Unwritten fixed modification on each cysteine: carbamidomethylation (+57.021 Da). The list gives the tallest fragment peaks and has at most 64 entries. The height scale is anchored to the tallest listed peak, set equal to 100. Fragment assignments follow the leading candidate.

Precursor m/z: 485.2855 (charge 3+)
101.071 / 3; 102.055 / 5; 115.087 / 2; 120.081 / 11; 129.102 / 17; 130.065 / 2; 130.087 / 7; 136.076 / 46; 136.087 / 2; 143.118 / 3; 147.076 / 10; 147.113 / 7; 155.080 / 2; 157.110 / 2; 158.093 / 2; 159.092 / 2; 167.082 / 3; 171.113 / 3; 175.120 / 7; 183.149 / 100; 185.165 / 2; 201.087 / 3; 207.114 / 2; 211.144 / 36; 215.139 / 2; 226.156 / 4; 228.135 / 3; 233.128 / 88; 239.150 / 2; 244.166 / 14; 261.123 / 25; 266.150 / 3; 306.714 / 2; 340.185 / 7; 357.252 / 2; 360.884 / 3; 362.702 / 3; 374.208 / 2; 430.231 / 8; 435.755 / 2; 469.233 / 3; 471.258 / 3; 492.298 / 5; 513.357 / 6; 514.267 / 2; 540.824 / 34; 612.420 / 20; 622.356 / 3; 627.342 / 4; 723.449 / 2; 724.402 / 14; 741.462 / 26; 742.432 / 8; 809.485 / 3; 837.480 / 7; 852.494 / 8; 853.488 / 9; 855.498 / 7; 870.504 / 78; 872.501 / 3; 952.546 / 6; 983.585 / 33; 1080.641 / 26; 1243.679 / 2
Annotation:
- 183.149: a2
- 233.128: internal-PY-CO
- 870.504: y7
- 136.076: imm(Y)
- 211.144: b2
- 540.824: y9 2+
- 983.585: y8
- 1080.641: y9
- 741.462: y6
- 261.123: internal-PY
- 612.420: y5
- 129.102: y1-H2O
- 724.402: internal-PIEEVR
- 244.166: y2
- 852.494: y7-H2O
- 147.113: y1
- 130.087: y1-NH3
- 340.185: internal-PIE
- 102.055: imm(E)
- 492.298: y8 2+
- 226.156: y2-H2O
- 622.356: y10 2+
- 471.258: b4
- 360.884: y9 3+
- 469.233: internal-PIEE
- 723.449: y6-H2O
- 374.208: b3
- 435.755: y7 2+
- 306.714: y5 2+
- 357.252: y3
ID: LPYPIEEVRLPK (99%)
Mods: none | Molecular formula: C69H112N16O18 | Share of listed intensity explained: 82% | Bonds covered: 9 of 11 | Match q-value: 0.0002

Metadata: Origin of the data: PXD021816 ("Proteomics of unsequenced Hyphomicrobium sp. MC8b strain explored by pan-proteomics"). Sample origin: Hyphomicrobium sp. MC8b. The sample: strain: MC8b; material: cells; medium: mineral minimal medium; time: exponential phase; genome: PRJEB40967. Peptides were generated by digestion with trypsin. Note that the instrument was Q Exactive HF.